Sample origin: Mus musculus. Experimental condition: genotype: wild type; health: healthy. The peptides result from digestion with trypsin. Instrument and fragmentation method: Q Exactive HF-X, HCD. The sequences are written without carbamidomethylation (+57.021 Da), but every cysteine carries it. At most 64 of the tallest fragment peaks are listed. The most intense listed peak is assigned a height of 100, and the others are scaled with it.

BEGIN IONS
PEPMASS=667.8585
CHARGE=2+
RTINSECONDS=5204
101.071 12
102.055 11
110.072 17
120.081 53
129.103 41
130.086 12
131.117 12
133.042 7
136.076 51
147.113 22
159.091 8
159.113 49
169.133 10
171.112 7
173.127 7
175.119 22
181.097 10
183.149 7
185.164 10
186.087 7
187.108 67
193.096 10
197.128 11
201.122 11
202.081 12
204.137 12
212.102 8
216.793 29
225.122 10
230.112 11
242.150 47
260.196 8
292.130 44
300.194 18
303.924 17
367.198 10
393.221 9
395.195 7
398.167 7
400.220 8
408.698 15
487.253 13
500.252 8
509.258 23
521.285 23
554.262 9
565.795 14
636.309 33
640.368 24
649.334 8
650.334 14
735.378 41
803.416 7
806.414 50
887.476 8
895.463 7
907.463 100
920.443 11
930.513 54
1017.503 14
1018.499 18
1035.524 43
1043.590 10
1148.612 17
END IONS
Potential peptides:
1. SVIQTAVDQFAR (99%)
Mods: none
Precursor mass error: +2.6 ppm
Bonds covered: 9 of 11
From protein: A-kinase anchor protein 12 (Akap12, Q9WTQ5)
Residues: 1512-1523
Precursor neutral mass: 1333.702 Da
Termini: one end was not made by the enzyme
Order taken from the database: S1-V2, F10-A11
Peak assignments: 175.12 (y1) | 393.22 (y3) | 521.29 (y4) | 636.31 (y5) | 735.38 (y6) | 806.41 (y7) | 907.46 (y8) | 1035.52 (y9) | 1148.61 (y10) | 187.11 (b2) | 300.19 (b3) | 395.20 (y7-NH3^2) | 1017.50 (y9-H2O) | 1018.50 (y9-NH3) | 509.26 (y9-H2O^2) | 565.80 (y10-H2O^2) | 159.11 (a2) | 171.11 (int(AV)) | 212.10 (int(QT-H2O)) | 230.11 (int(QT)) | 242.15 (int(IQ)) | 400.22 (int(QTAV)) | 101.07 (Imm-Q) | 120.08 (Imm-F)